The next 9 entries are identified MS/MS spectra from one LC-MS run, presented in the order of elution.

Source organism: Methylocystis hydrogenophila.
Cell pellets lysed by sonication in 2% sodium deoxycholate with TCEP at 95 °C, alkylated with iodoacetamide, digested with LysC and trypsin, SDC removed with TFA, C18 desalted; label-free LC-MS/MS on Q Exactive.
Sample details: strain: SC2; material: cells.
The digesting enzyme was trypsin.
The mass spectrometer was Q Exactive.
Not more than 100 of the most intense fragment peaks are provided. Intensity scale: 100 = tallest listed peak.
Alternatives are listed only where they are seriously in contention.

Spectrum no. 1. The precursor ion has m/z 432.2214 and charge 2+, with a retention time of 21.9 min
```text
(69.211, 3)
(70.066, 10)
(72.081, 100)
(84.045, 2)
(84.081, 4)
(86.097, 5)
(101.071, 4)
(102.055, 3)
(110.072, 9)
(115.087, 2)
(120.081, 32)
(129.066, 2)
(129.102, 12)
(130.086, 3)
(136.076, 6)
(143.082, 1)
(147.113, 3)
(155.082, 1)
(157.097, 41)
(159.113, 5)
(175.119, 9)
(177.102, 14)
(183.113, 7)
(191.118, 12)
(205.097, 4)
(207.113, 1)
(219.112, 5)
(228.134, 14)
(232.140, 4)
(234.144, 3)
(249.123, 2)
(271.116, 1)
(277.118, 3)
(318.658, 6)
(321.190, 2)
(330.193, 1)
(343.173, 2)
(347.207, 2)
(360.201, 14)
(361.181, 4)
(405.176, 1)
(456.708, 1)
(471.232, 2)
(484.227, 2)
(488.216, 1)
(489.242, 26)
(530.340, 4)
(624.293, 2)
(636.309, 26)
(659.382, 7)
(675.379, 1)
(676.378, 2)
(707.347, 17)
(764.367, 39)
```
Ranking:
* VGAFEQGR | 0.99
Modifications: none; Elemental formula: C37H58N12O12; Bond coverage: 7 of 7
Ion assignments:
* 72.081 = imm V
* 84.045 = imm E-H2O
* 101.071 = imm Q
* 102.055 = imm E
* 120.081 = imm F
* 129.066 = int. GA
* 129.102 = a2
* 157.097 = b2
* 175.119 = y1
* 191.118 = int. AF-CO
* 219.112 = int. AF
* 228.134 = b3
* 232.140 = y2
* 249.123 = int. FE-CO
* 277.118 = int. FE
* 318.658 = y5^2+
* 343.173 = y3-NH3
* 360.201 = y3
* 405.176 = int. FEQ
* 471.232 = y4-H2O
* 489.242 = y4
* 636.309 = y5
* 707.347 = y6
* 764.367 = y7

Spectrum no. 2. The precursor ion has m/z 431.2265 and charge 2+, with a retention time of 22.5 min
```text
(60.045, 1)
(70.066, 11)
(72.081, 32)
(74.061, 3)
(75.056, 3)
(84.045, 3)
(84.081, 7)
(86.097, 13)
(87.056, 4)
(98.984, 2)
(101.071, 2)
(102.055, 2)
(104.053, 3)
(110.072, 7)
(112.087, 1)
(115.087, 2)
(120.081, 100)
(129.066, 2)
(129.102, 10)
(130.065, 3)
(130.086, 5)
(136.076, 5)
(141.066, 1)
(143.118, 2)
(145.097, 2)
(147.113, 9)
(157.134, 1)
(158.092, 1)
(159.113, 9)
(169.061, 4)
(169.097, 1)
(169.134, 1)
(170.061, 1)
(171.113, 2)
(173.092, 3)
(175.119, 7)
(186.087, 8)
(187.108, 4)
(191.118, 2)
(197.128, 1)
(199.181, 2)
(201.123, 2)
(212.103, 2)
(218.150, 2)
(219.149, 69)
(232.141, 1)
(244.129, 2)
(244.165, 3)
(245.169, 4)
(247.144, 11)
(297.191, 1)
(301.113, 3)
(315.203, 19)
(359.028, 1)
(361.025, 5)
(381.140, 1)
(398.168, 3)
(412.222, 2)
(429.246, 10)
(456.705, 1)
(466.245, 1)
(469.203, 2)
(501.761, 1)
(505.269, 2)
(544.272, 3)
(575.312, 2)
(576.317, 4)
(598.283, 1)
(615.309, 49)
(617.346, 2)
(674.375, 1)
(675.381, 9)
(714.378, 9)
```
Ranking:
* FVADNPAK | 0.99
Modifications: none; Elemental formula: C39H60N10O12; Bond coverage: 7 of 7
Ion assignments:
* 70.066 = imm P
* 72.081 = imm V
* 84.081 = imm K-NH3
* 87.056 = imm N
* 120.081 = imm F
* 129.102 = y1-H2O
* 130.086 = y1-NH3
* 143.118 = int. VA-CO
* 147.113 = y1
* 169.097 = int. PA
* 171.113 = int. VA
* 201.123 = y2-NH3
* 212.103 = int. NP
* 218.150 = y2
* 219.149 = a2
* 247.144 = b2
* 297.191 = y3-H2O
* 301.113 = int. ADN
* 315.203 = y3
* 398.168 = int. ADNP
* 412.222 = y4-NH3
* 429.246 = y4
* 544.272 = y5
* 598.283 = y6-NH3
* 615.309 = y6
* 714.378 = y7

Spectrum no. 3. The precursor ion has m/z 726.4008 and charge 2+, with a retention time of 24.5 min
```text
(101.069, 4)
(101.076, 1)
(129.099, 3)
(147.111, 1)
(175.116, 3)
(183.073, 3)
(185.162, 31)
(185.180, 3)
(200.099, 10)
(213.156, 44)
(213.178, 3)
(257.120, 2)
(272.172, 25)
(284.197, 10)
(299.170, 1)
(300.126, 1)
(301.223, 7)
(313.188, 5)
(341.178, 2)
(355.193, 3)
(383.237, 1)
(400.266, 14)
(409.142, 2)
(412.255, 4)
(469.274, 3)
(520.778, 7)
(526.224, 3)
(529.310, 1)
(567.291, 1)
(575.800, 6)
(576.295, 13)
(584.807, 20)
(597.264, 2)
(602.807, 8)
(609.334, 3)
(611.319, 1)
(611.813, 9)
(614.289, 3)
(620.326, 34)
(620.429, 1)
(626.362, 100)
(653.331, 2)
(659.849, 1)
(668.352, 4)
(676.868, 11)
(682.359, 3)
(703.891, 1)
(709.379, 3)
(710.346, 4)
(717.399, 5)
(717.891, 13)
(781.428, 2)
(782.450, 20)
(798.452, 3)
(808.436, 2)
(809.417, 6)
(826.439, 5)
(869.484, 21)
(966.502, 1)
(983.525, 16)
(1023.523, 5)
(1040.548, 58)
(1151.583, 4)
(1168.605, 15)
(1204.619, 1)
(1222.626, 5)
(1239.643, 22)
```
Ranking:
* VLAQGNSAVPDKPR | 0.99
Modifications: none; Elemental formula: C62H106N20O20; Bond coverage: 9 of 13
Ion assignments:
* 272.172 = y2
* 284.197 = b3
* 313.188 = int. LAQ
* 383.237 = y3-NH3
* 400.266 = y3
* 412.255 = b4
* 469.274 = b5
* 520.778 = y10^2+
* 575.800 = y11-H2O^2+
* 576.295 = y11-NH3^2+
* 584.807 = y11^2+
* 611.319 = y12-H2O^2+
* 611.813 = y12-NH3^2+
* 620.326 = y12^2+
* 653.331 = b7-NH3
* 668.352 = y13-NH3^2+
* 676.868 = y13^2+
* 717.399 = parent-H2O^2+
* 717.891 = parent-NH3^2+
* 782.450 = y7
* 869.484 = y8
* 966.502 = y9-NH3
* 983.525 = y9
* 1023.523 = y10-NH3
* 1040.548 = y10
* 1151.583 = y11-NH3
* 1168.605 = y11
* 1222.626 = y12-NH3
* 1239.643 = y12

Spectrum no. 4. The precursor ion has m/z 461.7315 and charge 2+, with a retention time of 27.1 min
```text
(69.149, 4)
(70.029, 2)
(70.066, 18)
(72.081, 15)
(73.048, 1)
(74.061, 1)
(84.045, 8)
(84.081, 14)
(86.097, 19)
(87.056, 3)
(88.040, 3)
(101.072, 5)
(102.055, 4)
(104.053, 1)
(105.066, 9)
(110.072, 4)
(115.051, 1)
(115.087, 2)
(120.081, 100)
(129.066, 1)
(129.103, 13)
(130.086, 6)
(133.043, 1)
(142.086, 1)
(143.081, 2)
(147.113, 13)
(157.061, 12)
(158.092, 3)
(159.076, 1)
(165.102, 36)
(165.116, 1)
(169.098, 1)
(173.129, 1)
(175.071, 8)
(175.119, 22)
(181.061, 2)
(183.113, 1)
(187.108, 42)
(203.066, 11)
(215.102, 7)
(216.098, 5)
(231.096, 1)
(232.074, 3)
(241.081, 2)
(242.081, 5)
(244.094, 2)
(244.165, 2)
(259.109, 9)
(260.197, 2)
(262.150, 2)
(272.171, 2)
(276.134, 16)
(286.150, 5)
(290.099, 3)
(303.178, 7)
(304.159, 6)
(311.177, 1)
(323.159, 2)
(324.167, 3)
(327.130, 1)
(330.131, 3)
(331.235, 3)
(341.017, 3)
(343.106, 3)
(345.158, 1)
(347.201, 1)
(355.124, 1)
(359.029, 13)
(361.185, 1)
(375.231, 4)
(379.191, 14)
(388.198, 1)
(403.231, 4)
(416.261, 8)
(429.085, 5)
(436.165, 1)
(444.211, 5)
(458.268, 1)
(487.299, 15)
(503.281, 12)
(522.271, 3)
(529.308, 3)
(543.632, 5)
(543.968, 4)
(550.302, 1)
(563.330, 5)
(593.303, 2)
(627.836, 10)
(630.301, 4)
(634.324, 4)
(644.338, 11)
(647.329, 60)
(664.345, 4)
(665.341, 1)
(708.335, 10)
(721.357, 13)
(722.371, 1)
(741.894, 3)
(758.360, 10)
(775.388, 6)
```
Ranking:
* FQC[+57.0215]AIQR | 0.99
Modifications: carbamidomethylation on C3; Elemental formula: C39H63N13O11S; Bond coverage: 6 of 6
Ion assignments:
* 84.045 = imm Q-NH3
* 86.097 = imm L/I
* 101.072 = imm Q
* 120.081 = imm F
* 133.043 = imm C(cam)
* 158.092 = y1-NH3
* 175.119 = y1
* 259.109 = b2-NH3
* 276.134 = b2
* 286.150 = y2-NH3
* 303.178 = y2
* 324.167 = y5^2+
* 345.158 = int. C[+57.0215]AI
* 388.198 = y6^2+
* 416.261 = y3
* 436.165 = b3
* 487.299 = y4
* 630.301 = y5-NH3
* 647.329 = y5
* 758.360 = y6-NH3
* 775.388 = y6

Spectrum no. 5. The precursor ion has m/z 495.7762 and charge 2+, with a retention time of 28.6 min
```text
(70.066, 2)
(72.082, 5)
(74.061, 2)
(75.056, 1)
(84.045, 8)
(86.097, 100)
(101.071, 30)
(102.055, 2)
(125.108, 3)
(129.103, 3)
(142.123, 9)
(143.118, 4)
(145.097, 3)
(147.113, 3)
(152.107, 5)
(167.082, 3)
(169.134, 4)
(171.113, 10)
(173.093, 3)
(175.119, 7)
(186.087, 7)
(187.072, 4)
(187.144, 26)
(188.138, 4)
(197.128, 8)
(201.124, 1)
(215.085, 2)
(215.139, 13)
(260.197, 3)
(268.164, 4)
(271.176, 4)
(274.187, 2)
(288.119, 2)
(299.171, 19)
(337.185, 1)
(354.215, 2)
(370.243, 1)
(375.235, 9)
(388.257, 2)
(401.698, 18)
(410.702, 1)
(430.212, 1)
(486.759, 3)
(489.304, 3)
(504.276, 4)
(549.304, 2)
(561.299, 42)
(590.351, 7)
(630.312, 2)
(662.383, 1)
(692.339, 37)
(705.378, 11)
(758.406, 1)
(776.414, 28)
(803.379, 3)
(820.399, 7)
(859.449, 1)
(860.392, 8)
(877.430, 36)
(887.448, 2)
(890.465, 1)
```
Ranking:
* LTADTTQLK | 0.99
Modifications: none; Elemental formula: C42H75N11O16; Bond coverage: 7 of 8
Ion assignments:
* 74.061 = imm T
* 84.045 = imm Q-NH3
* 86.097 = imm L/I
* 101.071 = imm Q
* 129.103 = y1-H2O
* 147.113 = y1
* 187.144 = a2
* 197.128 = b2-H2O
* 215.139 = b2
* 260.197 = y2
* 268.164 = b3-H2O
* 288.119 = int. TAD
* 370.243 = y3-H2O
* 388.257 = y3
* 489.304 = y4
* 590.351 = y5
* 705.378 = y6
* 758.406 = y7-H2O
* 776.414 = y7
* 859.449 = y8-H2O
Probable co-eluting peptide: LGQMGETVR [z=2] - b2 171.113, y1 175.119, y2 274.187, b3 299.171, y3 375.235, b4 430.212, y4 504.276, y5 561.299, y6 692.339, y7 820.399

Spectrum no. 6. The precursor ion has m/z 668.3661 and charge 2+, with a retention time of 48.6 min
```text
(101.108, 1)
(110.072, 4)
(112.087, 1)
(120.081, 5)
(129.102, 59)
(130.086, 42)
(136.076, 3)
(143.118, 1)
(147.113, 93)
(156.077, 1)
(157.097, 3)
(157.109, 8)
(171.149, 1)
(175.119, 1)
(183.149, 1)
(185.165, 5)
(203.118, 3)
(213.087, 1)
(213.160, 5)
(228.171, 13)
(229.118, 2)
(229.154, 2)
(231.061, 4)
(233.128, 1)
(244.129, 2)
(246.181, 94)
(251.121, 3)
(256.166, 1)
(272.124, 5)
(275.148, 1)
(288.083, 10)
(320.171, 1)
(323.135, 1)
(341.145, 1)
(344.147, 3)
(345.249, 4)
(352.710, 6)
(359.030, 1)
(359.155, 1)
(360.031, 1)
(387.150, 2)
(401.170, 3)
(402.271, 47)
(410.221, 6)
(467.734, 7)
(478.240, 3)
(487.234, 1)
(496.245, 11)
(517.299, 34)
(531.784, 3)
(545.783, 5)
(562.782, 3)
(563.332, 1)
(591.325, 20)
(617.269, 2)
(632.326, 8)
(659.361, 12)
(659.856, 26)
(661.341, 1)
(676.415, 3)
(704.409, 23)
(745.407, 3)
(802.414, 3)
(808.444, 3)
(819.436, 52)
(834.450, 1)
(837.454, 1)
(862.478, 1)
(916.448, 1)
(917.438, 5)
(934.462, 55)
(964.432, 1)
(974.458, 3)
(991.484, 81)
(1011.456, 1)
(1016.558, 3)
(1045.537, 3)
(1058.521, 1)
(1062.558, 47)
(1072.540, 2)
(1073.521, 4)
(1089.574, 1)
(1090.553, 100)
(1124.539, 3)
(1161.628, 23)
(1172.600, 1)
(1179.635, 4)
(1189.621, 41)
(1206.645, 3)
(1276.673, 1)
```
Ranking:
* RYSALIDDGVVK | 0.99
Modifications: none; Elemental formula: C59H98N16O19; Bond coverage: 10 of 11
Ion assignments:
* 101.108 = imm K
* 112.087 = imm R-NH3
* 129.102 = y1-H2O
* 130.086 = y1-NH3
* 136.076 = imm Y
* 147.113 = y1
* 157.097 = int. GV
* 228.171 = y2-H2O
* 229.118 = int. ID
* 229.154 = y2-NH3
* 231.061 = int. DD
* 246.181 = y2
* 256.166 = int. GVV
* 272.124 = int. DGV
* 288.083 = int. DDG
* 320.171 = b2
* 344.147 = int. IDD
* 345.249 = y3
* 352.710 = b6^2+
* 387.150 = int. DDGV
* 401.170 = int. IDDG
* 402.271 = y4
* 410.221 = b7^2+
* 467.734 = b8^2+
* 478.240 = b4
* 496.245 = b9^2+
* 517.299 = y5
* 545.783 = b10^2+
* 563.332 = a5
* 591.325 = b5
* 632.326 = y6
* 659.361 = parent-H2O^2+
* 659.856 = parent-NH3^2+
* 676.415 = a6
* 704.409 = b6
* 745.407 = y7
* 802.414 = b7-NH3
* 819.436 = b7
* 916.448 = b8-H2O
* 917.438 = b8-NH3
* 934.462 = b8
* 974.458 = b9-NH3
* 991.484 = b9
* 1016.558 = y10
* 1062.558 = a10
* 1072.540 = b10-H2O
* 1073.521 = b10-NH3
* 1090.553 = b10
* 1161.628 = a11
* 1172.600 = b11-NH3
* 1179.635 = y11
* 1189.621 = b11

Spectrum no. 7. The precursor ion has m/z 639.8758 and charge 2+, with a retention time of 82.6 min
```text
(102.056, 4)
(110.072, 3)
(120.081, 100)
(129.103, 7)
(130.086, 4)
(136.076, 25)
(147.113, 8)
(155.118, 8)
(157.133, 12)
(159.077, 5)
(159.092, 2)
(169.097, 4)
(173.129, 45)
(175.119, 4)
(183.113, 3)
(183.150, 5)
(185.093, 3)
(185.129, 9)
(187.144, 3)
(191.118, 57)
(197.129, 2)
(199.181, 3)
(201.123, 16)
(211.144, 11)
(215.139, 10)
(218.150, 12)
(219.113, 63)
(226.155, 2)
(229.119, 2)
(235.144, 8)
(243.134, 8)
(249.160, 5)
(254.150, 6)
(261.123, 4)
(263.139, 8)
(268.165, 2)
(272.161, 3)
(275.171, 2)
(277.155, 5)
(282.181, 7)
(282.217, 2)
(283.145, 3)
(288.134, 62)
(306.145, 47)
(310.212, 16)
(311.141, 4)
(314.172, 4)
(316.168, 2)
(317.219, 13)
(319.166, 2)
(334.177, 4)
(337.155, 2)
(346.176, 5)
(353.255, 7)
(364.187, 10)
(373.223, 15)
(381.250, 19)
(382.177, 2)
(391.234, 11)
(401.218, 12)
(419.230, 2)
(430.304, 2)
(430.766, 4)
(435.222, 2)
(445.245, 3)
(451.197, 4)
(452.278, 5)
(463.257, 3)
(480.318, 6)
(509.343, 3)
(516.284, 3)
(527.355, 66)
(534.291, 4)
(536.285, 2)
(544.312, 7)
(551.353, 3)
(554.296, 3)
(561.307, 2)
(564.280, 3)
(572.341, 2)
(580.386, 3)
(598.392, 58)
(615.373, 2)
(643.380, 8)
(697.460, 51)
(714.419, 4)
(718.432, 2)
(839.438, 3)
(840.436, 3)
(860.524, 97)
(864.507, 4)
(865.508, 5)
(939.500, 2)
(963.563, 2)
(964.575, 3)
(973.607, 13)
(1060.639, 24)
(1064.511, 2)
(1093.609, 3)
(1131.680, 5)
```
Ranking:
* FASIYVAPLVAK | 0.99
Modifications: none; Elemental formula: C63H99N13O15; Bond coverage: 11 of 11
Ion assignments:
* 120.081 = imm F
* 129.103 = y1-H2O
* 130.086 = y1-NH3
* 136.076 = imm Y
* 147.113 = y1
* 159.077 = int. AS
* 169.097 = int. AP
* 183.150 = int. PL-CO
* 191.118 = a2
* 201.123 = y2-NH3
* 211.144 = int. PL
* 218.150 = y2
* 219.113 = b2
* 235.144 = int. YV-CO
* 249.160 = int. IY-CO
* 254.150 = int. ASI-H2O
* 263.139 = int. YV
* 268.165 = int. VAP
* 272.161 = int. ASI
* 277.155 = int. IY
* 282.181 = int. APL
* 288.134 = b3-H2O
* 306.145 = b3
* 310.212 = int. PLV
* 317.219 = y3
* 334.177 = int. YVA
* 346.176 = int. SIY-H2O
* 364.187 = int. SIY
* 381.250 = int. VAPL
* 391.234 = a4
* 401.218 = b4-H2O
* 419.230 = b4
* 430.304 = y4
* 430.766 = y8^2+
* 435.222 = int. ASIY
* 463.257 = int. SIYV
* 527.355 = y5
* 564.280 = b5-H2O
* 598.392 = y6
* 697.460 = y7
* 860.524 = y8
* 973.607 = y9
* 1060.639 = y10
* 1131.680 = y11

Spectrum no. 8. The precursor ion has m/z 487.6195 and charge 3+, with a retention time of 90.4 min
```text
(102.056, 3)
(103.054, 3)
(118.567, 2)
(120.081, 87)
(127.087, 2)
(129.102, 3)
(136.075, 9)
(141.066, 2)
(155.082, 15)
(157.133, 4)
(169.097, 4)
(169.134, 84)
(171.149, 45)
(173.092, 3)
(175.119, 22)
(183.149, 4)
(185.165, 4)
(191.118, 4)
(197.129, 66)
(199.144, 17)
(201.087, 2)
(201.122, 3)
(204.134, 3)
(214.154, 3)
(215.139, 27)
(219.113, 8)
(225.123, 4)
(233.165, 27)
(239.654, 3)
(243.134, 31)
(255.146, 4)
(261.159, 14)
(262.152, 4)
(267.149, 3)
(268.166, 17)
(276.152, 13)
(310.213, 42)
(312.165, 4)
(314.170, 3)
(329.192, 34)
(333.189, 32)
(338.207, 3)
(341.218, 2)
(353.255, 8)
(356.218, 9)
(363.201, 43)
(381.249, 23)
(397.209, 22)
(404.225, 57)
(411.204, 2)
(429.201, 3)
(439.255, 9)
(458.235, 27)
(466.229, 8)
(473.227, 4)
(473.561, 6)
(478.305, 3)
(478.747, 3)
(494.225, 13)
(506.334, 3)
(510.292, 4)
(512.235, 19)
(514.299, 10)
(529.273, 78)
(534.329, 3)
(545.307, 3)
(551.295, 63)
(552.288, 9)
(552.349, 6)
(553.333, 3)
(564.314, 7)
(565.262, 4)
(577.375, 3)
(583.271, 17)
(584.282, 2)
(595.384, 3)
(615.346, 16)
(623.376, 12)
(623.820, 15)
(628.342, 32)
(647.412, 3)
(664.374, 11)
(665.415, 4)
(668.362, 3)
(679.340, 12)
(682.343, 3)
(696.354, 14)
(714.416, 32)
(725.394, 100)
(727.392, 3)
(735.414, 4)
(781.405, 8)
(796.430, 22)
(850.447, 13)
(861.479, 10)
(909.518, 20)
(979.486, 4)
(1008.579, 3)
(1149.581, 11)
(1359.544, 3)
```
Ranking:
* ELIPVLAPVAEGPR | 0.99
Modifications: none; Elemental formula: C67H113N17O19; Bond coverage: 11 of 13
Ion assignments:
* 102.056 = a1
* 175.119 = y1
* 215.139 = a2
* 225.123 = b2-H2O
* 243.134 = b2
* 255.146 = y2-NH3
* 268.166 = int. APV
* 310.213 = int. IPV
* 312.165 = y3-NH3
* 329.192 = y3
* 338.207 = b3-H2O
* 356.218 = b3
* 363.201 = y7^2+
* 381.249 = int. PVLA
* 397.209 = int. PVAE
* 458.235 = y4
* 478.305 = int. PVLAP
* 529.273 = y5
* 534.329 = b5-H2O
* 577.375 = int. PVLAPV
* 628.342 = y6
* 647.412 = b6-H2O
* 665.415 = b6
* 725.394 = y7
* 796.430 = y8
* 909.518 = y9
* 1008.579 = y10

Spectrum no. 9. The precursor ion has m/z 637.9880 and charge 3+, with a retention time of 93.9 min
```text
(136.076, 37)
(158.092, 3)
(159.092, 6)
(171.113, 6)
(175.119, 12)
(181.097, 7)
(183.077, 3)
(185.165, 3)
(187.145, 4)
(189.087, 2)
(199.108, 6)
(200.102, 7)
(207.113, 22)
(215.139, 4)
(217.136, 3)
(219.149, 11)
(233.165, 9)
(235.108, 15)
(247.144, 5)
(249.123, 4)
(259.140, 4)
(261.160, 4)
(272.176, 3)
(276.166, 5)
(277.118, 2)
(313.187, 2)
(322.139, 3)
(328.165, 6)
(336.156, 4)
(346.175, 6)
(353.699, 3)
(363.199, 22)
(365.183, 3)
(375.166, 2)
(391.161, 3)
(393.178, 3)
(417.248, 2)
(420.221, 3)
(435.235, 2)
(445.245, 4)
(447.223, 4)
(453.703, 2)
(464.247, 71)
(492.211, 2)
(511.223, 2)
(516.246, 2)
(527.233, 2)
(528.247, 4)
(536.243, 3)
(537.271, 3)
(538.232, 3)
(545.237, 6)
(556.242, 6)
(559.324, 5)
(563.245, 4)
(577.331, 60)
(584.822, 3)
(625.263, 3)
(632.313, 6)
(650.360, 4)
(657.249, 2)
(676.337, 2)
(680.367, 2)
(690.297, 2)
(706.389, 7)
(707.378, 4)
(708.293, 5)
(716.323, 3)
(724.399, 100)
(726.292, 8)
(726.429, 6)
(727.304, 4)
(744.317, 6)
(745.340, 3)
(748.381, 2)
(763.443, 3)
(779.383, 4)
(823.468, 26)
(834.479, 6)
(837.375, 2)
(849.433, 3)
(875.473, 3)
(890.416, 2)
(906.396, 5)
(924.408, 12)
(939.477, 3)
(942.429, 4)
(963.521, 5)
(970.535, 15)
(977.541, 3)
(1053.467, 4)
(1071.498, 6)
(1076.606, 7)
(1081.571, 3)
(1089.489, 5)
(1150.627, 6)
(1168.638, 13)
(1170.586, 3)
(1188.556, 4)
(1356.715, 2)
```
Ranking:
* YATGYSTPTFVFLTSTR | 0.99
Modifications: none; Elemental formula: C89H130N20O27; Bond coverage: 13 of 16
Ion assignments:
* 136.076 = imm Y
* 158.092 = y1-NH3
* 171.113 = int. TP-CO
* 175.119 = y1
* 181.097 = int. TP-H2O
* 187.145 = int. LT-CO
* 189.087 = int. ST
* 199.108 = int. TP
* 207.113 = a2
* 215.139 = int. LT
* 219.149 = int. FV-CO
* 233.165 = int. FL-CO
* 235.108 = b2
* 247.144 = int. FV
* 249.123 = int. TF
* 259.140 = y2-NH3
* 261.160 = int. FL
* 276.166 = y2
* 322.139 = int. TGY
* 336.156 = b3
* 346.175 = y3-NH3
* 353.699 = y6-H2O^2+
* 363.199 = y3
* 365.183 = a4
* 375.166 = b4-H2O
* 393.178 = b4
* 445.245 = int. PTFV
* 447.223 = y4-NH3
* 464.247 = y4
* 528.247 = a5
* 538.232 = b5-H2O
* 556.242 = b5
* 559.324 = y5-H2O
* 577.331 = y5
* 584.822 = y10^2+
* 625.263 = b6-H2O
* 632.313 = parent-NH3^3+
* 706.389 = y6-H2O
* 707.378 = y6-NH3
* 716.323 = a7
* 724.399 = y6
* 744.317 = b7
* 823.468 = y7
* 924.408 = b9-H2O
* 942.429 = b9
* 970.535 = y8
* 1089.489 = b10
* 1150.627 = y10-H2O
* 1168.638 = y10
* 1188.556 = b11
* 1356.715 = y12